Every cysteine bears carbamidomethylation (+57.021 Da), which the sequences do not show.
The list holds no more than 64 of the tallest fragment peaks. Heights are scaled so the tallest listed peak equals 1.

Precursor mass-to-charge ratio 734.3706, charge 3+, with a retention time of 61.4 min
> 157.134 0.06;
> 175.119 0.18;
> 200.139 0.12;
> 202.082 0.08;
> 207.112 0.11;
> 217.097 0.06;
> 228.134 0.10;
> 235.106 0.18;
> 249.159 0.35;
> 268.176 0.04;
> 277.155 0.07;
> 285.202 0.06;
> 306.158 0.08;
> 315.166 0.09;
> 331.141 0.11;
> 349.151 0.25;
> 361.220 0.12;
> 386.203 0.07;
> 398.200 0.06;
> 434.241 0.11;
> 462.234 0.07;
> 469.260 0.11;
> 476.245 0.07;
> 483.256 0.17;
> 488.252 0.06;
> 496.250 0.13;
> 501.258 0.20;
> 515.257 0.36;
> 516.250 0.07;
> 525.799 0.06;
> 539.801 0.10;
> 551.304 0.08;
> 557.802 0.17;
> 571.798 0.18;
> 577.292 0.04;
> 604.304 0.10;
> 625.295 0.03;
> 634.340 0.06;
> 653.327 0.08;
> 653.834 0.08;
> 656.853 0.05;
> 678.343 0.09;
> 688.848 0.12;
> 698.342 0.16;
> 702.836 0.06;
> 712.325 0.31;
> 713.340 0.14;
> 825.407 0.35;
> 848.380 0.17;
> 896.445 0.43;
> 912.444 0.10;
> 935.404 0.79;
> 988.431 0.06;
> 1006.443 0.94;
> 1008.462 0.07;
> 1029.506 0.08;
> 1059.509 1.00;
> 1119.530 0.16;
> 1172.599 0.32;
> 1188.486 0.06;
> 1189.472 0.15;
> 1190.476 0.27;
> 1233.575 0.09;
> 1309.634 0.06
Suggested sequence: KRHEM(ox)PPHIYAISESAYR
Match confidence: high, 99%
Also possible: none
Modifications: oxidation on M5; Calculated monoisotopic mass: 2200.0848 Da; Error: +2.4 ppm; Backbone bonds with an ion: 12 of 17; Protein's organism: Mus musculus; Stretches of unproven order: K1-R2, H3-E4, P7-H8, S15-Y17
Matched peaks: 1059.509 -> y9, 896.445 -> y8, 515.257 -> b8++, 825.407 -> y7, 1172.599 -> y10, 712.325 -> y6, 571.798 -> b9++, 175.119 -> y1, 698.342 -> b5, 496.250 -> y4, 688.848 -> b11++, 1029.506 -> b8, 653.834 -> b10++ 13C, 653.327 -> b10++, 551.304 -> b4, 634.340 -> b5-CH4SO, 398.200 -> b6++, 285.202 -> b2, 268.176 -> b2-NH3, 625.295 -> y5

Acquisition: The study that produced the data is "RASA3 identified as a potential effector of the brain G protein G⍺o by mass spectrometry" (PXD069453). The specimen is from Mus musculus. Protease: trypsin. Setup: Q Exactive Plus, HCD.